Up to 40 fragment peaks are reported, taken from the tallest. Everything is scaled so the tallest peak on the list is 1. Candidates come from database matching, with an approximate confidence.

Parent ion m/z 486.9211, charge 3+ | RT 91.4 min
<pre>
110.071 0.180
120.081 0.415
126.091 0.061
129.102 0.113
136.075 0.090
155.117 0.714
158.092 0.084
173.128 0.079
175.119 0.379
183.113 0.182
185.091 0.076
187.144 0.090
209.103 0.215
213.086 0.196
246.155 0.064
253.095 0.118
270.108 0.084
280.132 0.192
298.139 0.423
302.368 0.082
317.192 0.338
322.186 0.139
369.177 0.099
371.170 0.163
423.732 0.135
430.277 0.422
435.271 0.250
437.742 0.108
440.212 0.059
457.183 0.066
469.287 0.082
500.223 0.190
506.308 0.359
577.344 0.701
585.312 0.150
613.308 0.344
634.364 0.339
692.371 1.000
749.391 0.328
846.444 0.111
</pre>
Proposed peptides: {"AHAYGLPDGFLAAR": 0.99}
Elemental formula: C67H99N19O18
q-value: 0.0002
Observed mass: 1457.741 Da
Residues whose order the peaks leave open: A1-H2, A3-G5
Marked peaks: 175.119 is y1, 246.155 is y2, 317.192 is y3, 430.277 is y4, 577.344 is y5, 634.364 is y6, 749.391 is y7, 846.444 is y8, 209.103 is b2, 500.223 is b5, 613.308 is b6, 158.092 is y1-NH3, 585.312 is a6, 185.091 is int(PD-CO), 213.086 is int(PD), 270.108 is int(PDG), 110.071 is imm(H), 120.081 is imm(F), 136.075 is imm(Y)

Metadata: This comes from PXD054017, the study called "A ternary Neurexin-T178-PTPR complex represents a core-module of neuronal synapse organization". The study's record names Mus musculus and Rattus norvegicus. Sample details: material: brain membrane fraction; treatment: none (input membranes); method: Q Exactive HF-X, HCD top25. The digesting enzyme was trypsin. Fragmentation technique: HCD.